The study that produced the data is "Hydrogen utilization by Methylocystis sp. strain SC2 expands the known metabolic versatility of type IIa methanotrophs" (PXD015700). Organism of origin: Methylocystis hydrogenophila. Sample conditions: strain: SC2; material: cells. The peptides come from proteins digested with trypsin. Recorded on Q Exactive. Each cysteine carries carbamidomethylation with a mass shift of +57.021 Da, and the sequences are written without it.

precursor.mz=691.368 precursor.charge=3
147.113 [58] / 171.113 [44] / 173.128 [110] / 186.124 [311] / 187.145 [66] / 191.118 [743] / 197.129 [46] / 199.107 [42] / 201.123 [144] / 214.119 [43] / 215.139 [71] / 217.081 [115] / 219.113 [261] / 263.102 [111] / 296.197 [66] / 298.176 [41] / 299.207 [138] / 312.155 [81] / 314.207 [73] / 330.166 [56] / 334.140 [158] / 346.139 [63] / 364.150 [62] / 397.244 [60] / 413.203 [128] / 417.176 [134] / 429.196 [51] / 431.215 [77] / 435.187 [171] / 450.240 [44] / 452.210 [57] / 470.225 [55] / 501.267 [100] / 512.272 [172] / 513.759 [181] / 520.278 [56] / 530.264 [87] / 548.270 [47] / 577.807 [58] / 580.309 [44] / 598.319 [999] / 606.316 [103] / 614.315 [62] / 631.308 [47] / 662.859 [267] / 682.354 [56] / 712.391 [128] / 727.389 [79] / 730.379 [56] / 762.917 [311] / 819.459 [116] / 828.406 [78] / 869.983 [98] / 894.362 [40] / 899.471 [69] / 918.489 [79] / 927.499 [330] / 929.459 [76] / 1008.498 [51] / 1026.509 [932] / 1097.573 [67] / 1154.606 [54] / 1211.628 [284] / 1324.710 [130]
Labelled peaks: 147.113: y1; 501.267: y4; 598.319: y5; 828.406: y7; 929.459: y8; 1026.509: y9; 513.759: y9 2+; 1154.606: y10; 577.807: y10 2+; 1211.628: y11; 606.316: y11 2+; 1324.710: y12; 662.859: y12 2+; 712.391: y13 2+; 762.917: y14 2+; 819.459: y15 2+; 869.983: y16 2+; 927.499: y17 2+; 219.113: b2; 334.140: b3; 435.187: b4; 548.270: b5; 918.489: b9; 580.309: y5-H2O; 1008.498: y9-H2O; 417.176: b4-H2O; 530.264: b5-H2O; 631.308: b6-H2O; 730.379: b7-H2O; 191.118: a2; 520.278: a5; 171.113: int(IG); 173.128: int(TV-CO); 186.124: int(GK); 187.145: int(TL-CO); 197.129: int(TL-H2O); 199.107: int(PT); 201.123: int(TV); 215.139: int(TL); 217.081: int(DT); 263.102: int(FD); 296.197: int(LTV-H2O); 299.207: int(IGK); 312.155: int(DTL-H2O); 314.207: int(LTV); 330.166: int(DTL); 346.139: int(FDT-H2O); 364.150: int(FDT); 429.196: int(PTTE); 431.215: int(DTLT)
Interpretation: AFDTLTVIGKPTTEPPQEK (very high, 99%)
Modified residues: none
Chemical formula: C93H150N22O31
Monoisotopic mass: 2071.0837 Da
Intensity explained: 89%